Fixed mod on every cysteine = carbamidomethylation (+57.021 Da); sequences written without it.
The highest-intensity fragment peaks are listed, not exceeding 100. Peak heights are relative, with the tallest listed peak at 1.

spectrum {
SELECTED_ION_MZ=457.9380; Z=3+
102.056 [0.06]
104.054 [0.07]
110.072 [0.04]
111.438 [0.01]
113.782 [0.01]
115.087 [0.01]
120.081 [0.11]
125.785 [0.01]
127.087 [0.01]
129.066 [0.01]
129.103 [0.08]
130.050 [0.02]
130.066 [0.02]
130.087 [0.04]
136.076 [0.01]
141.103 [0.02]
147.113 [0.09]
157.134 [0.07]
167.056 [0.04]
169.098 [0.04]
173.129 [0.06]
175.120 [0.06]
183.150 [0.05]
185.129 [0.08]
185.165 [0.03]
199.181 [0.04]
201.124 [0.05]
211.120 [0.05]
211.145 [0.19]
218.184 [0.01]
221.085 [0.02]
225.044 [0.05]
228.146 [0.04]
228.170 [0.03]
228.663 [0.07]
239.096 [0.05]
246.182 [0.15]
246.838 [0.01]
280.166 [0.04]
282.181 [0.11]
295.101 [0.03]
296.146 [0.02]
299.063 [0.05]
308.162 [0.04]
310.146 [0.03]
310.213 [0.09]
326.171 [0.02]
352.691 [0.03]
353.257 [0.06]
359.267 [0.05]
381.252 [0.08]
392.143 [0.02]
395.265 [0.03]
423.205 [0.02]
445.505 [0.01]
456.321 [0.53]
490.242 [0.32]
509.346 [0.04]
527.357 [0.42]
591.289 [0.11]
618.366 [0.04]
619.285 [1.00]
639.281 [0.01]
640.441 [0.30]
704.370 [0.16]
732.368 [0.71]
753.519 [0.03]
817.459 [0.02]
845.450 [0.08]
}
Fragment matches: [(102.056, "imm(E)"), (120.081, "imm(F)"), (129.103, "y1-H2O"), (130.087, "y1-NH3"), (141.103, "int. AP-CO"), (147.113, "y1"), (157.134, "int. IA-CO"), (169.098, "int. AP"), (183.150, "int. PL-CO"), (185.129, "int. IA"), (211.120, "b2-NH3"), (211.145, "int. PL"), (228.146, "b2"), (228.170, "y2-H2O"), (228.663, "y4^2+"), (246.182, "y2"), (282.181, "int. IAP"), (310.146, "b5^2+"), (310.213, "int. PLV"), (359.267, "y3"), (381.252, "int. APLV"), (395.265, "int. LIAP"), (456.321, "y4"), (490.242, "b4"), (527.357, "y5"), (591.289, "a5"), (619.285, "b5"), (640.441, "y6"), (704.370, "a6"), (732.368, "b6"), (753.519, "y7"), (817.459, "a7"), (845.450, "b7")]
Top hit: ARFDELIAPLVK (very strong, 99%)
Modified residues: none; Share of listed intensity explained: 83%; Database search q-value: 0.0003; Protein's organism: Enterobacter cloacae

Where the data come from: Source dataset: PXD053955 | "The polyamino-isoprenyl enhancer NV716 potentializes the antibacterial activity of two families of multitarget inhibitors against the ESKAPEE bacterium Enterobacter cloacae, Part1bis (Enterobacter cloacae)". This one is from Enterobacter cloacae. Sample details: strain: ATCC 23355; material: cell lysate; extract: streptavidin enrichment of click-labelled proteins. Digestion enzyme: trypsin. For these measurements the instrument was Q Exactive Plus. Where isotope peaks gave a fragment's charge, it was converted to its singly charged m/z.